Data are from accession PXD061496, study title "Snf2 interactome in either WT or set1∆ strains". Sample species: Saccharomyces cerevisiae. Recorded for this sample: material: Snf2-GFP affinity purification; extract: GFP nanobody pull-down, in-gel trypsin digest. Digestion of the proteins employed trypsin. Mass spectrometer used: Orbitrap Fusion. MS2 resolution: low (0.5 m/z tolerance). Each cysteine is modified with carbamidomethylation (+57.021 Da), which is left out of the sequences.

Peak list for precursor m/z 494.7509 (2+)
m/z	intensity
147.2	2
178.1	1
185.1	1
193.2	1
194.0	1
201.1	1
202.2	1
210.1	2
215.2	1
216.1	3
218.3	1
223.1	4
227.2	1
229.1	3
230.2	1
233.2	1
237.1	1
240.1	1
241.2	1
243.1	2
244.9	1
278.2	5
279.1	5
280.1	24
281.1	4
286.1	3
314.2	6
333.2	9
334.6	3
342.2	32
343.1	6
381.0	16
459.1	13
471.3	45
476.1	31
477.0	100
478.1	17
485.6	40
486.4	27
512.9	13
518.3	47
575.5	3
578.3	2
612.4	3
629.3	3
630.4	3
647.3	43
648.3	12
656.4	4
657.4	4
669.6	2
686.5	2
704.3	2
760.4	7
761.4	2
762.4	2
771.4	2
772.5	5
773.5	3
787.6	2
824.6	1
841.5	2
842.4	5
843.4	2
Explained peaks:
147.2 y1
229.1 b2
314.2 a3
333.2 y3
342.2 b3
381.0 y7++
471.3 b4
485.6 precursor-H2O++
518.3 y5
629.3 y6-H2O
647.3 y6
648.3 y6 M+1
656.4 b6
760.4 y7
761.4 y7 M+1
771.4 b7
842.4 b8
843.4 b8 M+1
Likeliest peptide: (fo)-SLLEGQDAK [0.90]
PTMs: formylation on the N-terminus
Calculated mass: 987.4873 Da
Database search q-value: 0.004